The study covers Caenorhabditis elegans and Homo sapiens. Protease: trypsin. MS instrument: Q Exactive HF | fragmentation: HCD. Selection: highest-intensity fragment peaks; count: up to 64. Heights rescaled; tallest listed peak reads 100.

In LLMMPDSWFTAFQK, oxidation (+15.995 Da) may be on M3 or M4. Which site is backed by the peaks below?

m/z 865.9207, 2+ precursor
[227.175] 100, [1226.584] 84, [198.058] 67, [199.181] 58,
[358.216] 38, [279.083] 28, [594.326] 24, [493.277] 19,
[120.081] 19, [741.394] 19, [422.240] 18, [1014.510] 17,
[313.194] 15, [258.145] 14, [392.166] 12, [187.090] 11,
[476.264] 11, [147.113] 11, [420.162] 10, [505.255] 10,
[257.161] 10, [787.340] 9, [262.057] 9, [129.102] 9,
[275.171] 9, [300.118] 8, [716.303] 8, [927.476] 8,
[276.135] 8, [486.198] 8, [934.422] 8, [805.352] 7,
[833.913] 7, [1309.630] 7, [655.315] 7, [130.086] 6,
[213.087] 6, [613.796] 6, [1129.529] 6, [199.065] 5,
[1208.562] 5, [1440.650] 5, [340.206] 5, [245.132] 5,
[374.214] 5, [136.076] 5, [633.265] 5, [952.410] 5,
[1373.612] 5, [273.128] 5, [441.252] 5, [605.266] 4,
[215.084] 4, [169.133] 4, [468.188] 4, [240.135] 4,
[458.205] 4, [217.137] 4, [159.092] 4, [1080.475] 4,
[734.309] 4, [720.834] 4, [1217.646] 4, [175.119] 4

Judged by b(3) at 358.216 and y(11) at 1373.612, the fit is to M4 and not to M3. The modified site is M4, giving LLMM(+15.99)PDSWFTAFQK.

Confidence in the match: firm
Peaks accounted for:
  120.081 immonium F
  129.102 y(1)-H2O
  130.086 y(1)-NH3
  147.113 y(1)
  159.092 immonium W
  199.181 a(2)
  213.087 internal PD
  217.137 internal LM-CO
  227.175 b(2)
  245.132 internal LM
  257.161 y(2)-H2O
  258.145 y(2)-NH3
  275.171 y(2)
  276.135 internal FQ
  279.083 internal MM(+15.99)
  300.118 internal PDS
  340.206 b(3)-H2O
  358.216 b(3)
  392.166 internal LMM(+15.99)
  422.240 y(3)
  441.252 b(4)-CH4SO
  486.198 internal PDSW
  493.277 y(4)
  505.255 b(4)
  594.326 y(5)
  613.796 y(10)^2
  633.265 internal PDSWF
  741.394 y(6)
  833.913 prec-CH4SO^2
  927.476 y(7)
  1014.510 y(8)
  1129.529 y(9)
  1226.584 y(10)
  1309.630 y(11)-CH4SO
  1373.612 y(11)